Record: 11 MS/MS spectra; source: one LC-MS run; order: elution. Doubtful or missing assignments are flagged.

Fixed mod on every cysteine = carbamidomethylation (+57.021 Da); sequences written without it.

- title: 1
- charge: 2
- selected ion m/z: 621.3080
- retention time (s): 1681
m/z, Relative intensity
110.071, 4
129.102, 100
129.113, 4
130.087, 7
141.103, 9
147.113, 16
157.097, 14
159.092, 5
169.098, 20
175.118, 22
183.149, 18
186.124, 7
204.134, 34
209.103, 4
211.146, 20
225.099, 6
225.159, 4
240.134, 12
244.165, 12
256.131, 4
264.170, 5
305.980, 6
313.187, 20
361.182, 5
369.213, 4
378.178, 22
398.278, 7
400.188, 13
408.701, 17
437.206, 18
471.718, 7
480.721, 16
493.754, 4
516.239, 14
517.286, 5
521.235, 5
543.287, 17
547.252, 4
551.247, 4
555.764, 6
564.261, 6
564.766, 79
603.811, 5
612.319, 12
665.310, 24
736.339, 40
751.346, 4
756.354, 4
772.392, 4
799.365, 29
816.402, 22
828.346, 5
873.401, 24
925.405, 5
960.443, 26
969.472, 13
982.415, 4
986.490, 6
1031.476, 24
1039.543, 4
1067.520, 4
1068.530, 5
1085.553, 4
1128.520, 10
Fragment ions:
- 175.118: y1 +R
- 873.401: y6
- 437.206: y6^2
- 986.490: y7 +I
- 493.754: y7^2
- 1085.553: y8 +V
- 543.287: y8^2
- 256.131: b2 +[Acetyl]-NV
- 369.213: b3 +I
- 516.239: b4 +M[Oxidation]
- 969.472: y7-17
- 1068.530: y8-17
- 110.071: imm H
- 129.113: imm R
- 159.092: imm W
Best hit: [Acetyl]-NVIM[Oxidation]WLDHR
Est. probability: 0.85
Modified residues: acetylation on the N-terminus and oxidation on M4; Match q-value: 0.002; Protein's organism: Homo sapiens; Residues the ladder does not order: W5-H8

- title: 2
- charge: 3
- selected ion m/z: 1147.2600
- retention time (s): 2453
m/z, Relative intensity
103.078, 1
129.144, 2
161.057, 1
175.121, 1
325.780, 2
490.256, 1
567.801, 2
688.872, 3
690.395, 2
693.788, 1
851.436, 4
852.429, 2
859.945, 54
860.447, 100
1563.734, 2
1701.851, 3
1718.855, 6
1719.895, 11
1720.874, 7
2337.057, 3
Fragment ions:
- 175.121: y1 +R
- 1718.855: y14
- 859.945: y14^2
- 1719.895: b16
- 860.447: b16^2
- 1701.851: y14-17
- 851.436: b16-18^2
Best hit: ARYSSQLANLQSLLSSLEAQLMQIRSNMER at M+2
Est. probability: 0.40

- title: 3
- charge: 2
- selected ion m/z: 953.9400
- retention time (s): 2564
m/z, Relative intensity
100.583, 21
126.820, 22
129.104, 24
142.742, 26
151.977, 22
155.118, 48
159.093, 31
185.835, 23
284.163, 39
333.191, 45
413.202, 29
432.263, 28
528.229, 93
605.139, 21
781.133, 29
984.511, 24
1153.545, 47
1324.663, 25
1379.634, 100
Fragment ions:
- 333.191: y2 +WK
- 432.263: y3 +V
- 1153.545: y10
- 1379.634: y12 +PE
- 284.163: b2 +[Delta:H(2)C(2)]-EK
- 413.202: b3 +E
- 528.229: b4 +D
- 159.093: imm W
Best hit: [Delta:H(2)C(2)]-EKEDPEPSTDGTYVWK
Est. probability: 0.40

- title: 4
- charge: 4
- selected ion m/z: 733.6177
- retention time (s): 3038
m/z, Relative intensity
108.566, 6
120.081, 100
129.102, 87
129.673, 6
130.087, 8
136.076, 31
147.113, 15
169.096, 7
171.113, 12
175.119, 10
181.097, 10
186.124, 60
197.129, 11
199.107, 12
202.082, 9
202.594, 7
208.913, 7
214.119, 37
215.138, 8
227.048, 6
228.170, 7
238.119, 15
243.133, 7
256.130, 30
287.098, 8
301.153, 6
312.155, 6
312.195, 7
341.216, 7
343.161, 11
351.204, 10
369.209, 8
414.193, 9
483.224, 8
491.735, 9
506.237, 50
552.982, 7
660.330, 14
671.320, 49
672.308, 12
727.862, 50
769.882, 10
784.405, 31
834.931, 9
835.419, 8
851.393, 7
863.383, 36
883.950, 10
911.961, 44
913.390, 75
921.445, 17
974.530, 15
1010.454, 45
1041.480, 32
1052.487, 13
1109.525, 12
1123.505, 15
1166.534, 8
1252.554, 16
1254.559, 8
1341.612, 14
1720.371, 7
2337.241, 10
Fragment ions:
- 147.113: y1 +K
- 913.390: y7
- 1041.480: y8 +K
- 1341.612: y11 +SNV
- 671.320: y11^2
- 727.862: y12^2 +I
- 784.405: y13^2 +I
- 834.931: y14^2 +T
- 911.961: y16^2 +GP
- 228.170: b2 +VK
- 863.383: b8
- 1010.454: b9 +F
- 1109.525: b10 +V
- 1166.534: b11 +G
- 129.102: y1-18
- 130.087: y1-17
- 1123.505: y9-17
- 171.113: internal PT-28
- 181.097: internal PT-18
- 186.124: internal KG
- 197.129: internal TI-18
- 199.107: internal PT
- 202.082: internal SN
- 214.119: internal NV
- 215.138: internal TI
- 238.119: internal GPT-18
- 256.130: internal GPT
- 287.098: internal N[Deamidated]GN
- 301.153: internal SNV
- 120.081: imm F
- 136.076: imm Y
Best hit: VKGYEN[Deamidated]GNFVGPTIISNVKPNMTCYK
Est. probability: 0.65
Also possible: VKGYENGN[Deamidated]FVGPTIISNVKPNMTCYK - 0.20
Localization is not certain.
Protein's organism: Homo sapiens

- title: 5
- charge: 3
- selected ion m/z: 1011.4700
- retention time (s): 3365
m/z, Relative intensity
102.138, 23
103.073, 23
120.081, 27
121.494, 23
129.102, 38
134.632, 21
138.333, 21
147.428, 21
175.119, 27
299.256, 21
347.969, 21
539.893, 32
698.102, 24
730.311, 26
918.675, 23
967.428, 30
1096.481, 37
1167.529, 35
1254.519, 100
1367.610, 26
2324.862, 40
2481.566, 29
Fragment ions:
- 175.119: y1 +R
- 967.428: y7
- 1096.481: y8 +E
- 1167.529: y9 +A
- 1254.519: y10 +S
- 1367.610: y11 +I
- 120.081: imm F
Best hit: ANKVNWQSYLQGQM[Oxidation]ISAEDCEFIQR at M+1
Est. probability: 0.30
Also possible: AN[Deamidated]KVNWQSYLQGQM[Oxidation]ISAEDCEFIQR - 0.20; ANKVN[Deamidated]WQSYLQGQM[Oxidation]ISAEDCEFIQR - 0.15; ANKVNW[Oxidation]QSYLQGQMISAEDCEFIQR at M+1 - 0.10

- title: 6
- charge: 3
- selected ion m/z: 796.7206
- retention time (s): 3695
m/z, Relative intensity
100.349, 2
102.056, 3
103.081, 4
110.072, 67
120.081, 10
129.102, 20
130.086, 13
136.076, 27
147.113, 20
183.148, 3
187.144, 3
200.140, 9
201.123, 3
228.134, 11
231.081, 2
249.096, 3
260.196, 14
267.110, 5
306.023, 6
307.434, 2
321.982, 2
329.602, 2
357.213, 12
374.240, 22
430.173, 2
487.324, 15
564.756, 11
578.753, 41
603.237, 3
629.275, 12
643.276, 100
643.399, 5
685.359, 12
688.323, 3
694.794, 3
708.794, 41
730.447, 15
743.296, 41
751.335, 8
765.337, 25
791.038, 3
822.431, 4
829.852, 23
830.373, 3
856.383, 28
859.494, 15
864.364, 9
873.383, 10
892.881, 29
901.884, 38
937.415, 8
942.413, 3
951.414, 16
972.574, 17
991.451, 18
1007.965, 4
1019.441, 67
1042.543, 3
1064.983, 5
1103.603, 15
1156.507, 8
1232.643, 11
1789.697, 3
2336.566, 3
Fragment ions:
- 147.113: y1 +K
- 260.196: y2 +I
- 187.144: y3^2 +L
- 730.447: y6 +DLE
- 1232.643: y10
- 1156.507: b10
- 578.753: b10^2
- 829.852: b14^2
- 1064.983: b18^2
- 129.102: y1-18
- 130.086: y1-17
- 357.213: y6-17^2
- 791.038: precursor-17^3
- 102.056: imm E
- 110.072: imm H
- 136.076: imm Y
Best hit: DPHLACVAYERGQ[Deamidated]CDLELIK
Est. probability: 0.30
Also possible: DPHLACVAYERGQCDLELIK at M+1 - 0.05
Deamidation and a 13C precursor both add about 1 Da.

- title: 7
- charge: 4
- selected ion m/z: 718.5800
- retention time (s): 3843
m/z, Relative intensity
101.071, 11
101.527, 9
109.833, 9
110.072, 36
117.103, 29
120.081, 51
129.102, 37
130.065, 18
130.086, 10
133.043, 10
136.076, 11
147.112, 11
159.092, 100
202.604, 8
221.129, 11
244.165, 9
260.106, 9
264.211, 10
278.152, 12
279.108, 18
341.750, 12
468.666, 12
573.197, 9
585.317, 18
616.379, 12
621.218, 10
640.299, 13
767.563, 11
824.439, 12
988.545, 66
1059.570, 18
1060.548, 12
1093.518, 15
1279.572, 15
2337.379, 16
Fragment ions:
- 147.112: y1 +K
- 278.152: y2 +M
- 1093.518: y9
- 640.299: y10^2 +W
- 260.106: b2 +VC
- 129.102: y1-18
- 130.086: y1-17
- 101.071: imm Q
- 110.072: imm H
- 133.043: imm C(cam)
- 136.076: imm Y
- 159.092: imm W
Best hit: VCCDYSLHVAVTWWSDQVKEEMK at M+1
Est. probability: 0.60

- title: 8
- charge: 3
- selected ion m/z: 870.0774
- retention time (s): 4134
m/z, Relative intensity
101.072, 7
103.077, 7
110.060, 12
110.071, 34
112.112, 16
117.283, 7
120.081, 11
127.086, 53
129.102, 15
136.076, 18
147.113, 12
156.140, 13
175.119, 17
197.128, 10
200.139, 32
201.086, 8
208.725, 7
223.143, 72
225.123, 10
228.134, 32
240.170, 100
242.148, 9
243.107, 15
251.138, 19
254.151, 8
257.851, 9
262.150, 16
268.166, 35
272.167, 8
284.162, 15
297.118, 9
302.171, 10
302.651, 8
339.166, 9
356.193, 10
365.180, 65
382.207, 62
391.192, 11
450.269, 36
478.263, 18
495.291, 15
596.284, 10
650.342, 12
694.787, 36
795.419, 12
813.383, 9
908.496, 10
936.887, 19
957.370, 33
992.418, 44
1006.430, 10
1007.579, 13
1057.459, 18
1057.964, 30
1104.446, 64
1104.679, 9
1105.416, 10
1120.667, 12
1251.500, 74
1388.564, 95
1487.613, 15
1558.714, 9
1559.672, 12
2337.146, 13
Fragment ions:
- 175.119: y1 +R
- 262.150: y2 +S
- 391.192: y3 +E
- 957.370: y7
- 1104.446: y8 +F
- 1251.500: y9 +F
- 1388.564: y10 +H
- 694.787: y10^2
- 1487.613: y11 +V
- 936.887: y15^2
- 1057.459: y17^2 +IQ
- 268.166: b2 +[Delta:H(2)C(2)]-QL
- 382.207: b3 +N
- 495.291: b4 +I
- 992.418: y16-17^2
- 251.138: b2-17
- 365.180: b3-17
- 478.263: b4-17
- 127.086: a1
- 240.170: a2
- 200.139: internal LN-28
- 201.086: internal AE
- 228.134: internal LN
- 242.148: internal IQ
- 243.107: internal QN
- 356.193: internal IQN
- 101.072: imm Q
- 110.071: imm H
- 120.081: imm F
- 136.076: imm Y
- 1057.964: y17^2+i
Best hit: [Delta:H(2)C(2)]-QLNIIQNAEAVHFFCNYEESR
Est. probability: 0.85
Modified residues: an acetaldehyde adduct on the N-terminus; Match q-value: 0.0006; Protein's organism: Homo sapiens; Residues the ladder does not order: Q1-L2, I5-Q6, N7-A10, C15-E18

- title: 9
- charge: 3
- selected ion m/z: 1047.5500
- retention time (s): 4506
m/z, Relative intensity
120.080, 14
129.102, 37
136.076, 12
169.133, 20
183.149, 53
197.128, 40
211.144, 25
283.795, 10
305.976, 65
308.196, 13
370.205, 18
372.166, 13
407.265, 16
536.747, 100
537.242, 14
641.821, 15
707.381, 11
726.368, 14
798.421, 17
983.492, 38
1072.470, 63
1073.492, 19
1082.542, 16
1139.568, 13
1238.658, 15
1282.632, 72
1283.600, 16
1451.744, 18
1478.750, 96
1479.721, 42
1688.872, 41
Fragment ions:
- 1073.492: y9
- 537.242: y9^2
- 1283.600: y11 +PL
- 1479.721: y13 +PV
- 372.166: b3 +YAH
- 798.421: b7
- 983.492: b9 +GQ
- 1082.542: b10 +V
- 1139.568: b11 +G
- 1238.658: b12 +V
- 1451.744: b14 +NV
- 308.196: internal PIP
- 370.205: internal VGVN
- 407.265: internal VPIP
- 120.080: imm F
- 136.076: imm Y
Best hit: YAHLVDVGQVGVNVPIPVPLPM[Oxidation]FS[Formyl]FTGSR
Est. probability: 0.15
Also possible: YAHLVDVGQVGVNVPIPVPLPM[Oxidation]FSFTGS[Formyl]R - 0.15
Localization is not certain.

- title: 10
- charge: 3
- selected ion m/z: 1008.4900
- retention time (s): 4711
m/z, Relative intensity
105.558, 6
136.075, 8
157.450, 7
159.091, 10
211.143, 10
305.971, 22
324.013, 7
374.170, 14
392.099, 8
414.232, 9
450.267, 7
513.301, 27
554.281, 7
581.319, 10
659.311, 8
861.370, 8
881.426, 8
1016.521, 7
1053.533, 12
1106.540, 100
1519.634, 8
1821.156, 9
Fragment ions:
- 450.267: y4
- 1106.540: y11
- 414.232: b4
- 513.301: b5 +V
- 861.370: y17-17^2
- 374.170: internal PEF
- 659.311: internal PEFVW
- 159.091: imm W
Best hit: DKVAVPEFVWLAACCAVPGGGWAMGFVK at M+1
Est. probability: 0.60

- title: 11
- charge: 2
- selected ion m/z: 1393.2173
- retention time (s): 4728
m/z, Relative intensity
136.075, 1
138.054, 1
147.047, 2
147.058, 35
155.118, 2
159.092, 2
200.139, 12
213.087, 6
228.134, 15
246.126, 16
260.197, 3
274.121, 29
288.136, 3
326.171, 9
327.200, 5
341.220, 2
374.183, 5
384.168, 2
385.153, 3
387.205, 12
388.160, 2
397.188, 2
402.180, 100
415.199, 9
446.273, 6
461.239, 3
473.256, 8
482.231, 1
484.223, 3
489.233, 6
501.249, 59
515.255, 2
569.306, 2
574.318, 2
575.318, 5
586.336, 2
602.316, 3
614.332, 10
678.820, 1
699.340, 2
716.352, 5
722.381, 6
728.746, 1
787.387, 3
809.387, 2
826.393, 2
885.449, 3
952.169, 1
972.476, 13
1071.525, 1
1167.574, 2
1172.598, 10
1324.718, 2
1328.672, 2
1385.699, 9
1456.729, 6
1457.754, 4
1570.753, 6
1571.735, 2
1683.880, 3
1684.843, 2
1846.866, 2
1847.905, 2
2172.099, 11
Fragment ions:
- 260.197: y2 +LK
- 446.273: y3 +W
- 575.318: y4 +E
- 722.381: y5 +F
- 885.449: y6 +Y
- 972.476: y7 +S
- 1172.598: y9 +TV
- 1328.672: y11 +GV
- 1385.699: y12 +G
- 1456.729: y13 +A
- 1683.880: y15 +LN
- 2172.099: y19
- 402.180: b3 +[Carbamyl]-NIM
- 501.249: b4 +V
- 614.332: b5 +I
- 1457.754: b13
- 384.168: b3-18
- 385.153: b3-17
- 484.223: b4-17
- 809.387: b7-17
- 374.183: a3
- 473.256: a4
- 586.336: a5
- 200.139: internal LN-28
- 213.087: internal PD
- 228.134: internal LN
- 326.171: internal IPD
- 489.233: internal PDLY
- 602.316: internal PDLYL
- 136.075: imm Y
- 159.092: imm W
Best hit: [Carbamyl]-NIMVIPDLYLNAGGVTVSYFEWLK
Est. probability: 0.55

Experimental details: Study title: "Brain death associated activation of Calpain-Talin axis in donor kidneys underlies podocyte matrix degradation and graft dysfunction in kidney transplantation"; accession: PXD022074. Sample origin: Homo sapiens. Sample details: run type: fraction series; material: kidney cortex biopsy, pooled; fraction: gel slice 13. Peptides were generated by digestion with trypsin. Data were collected on Q Exactive HF.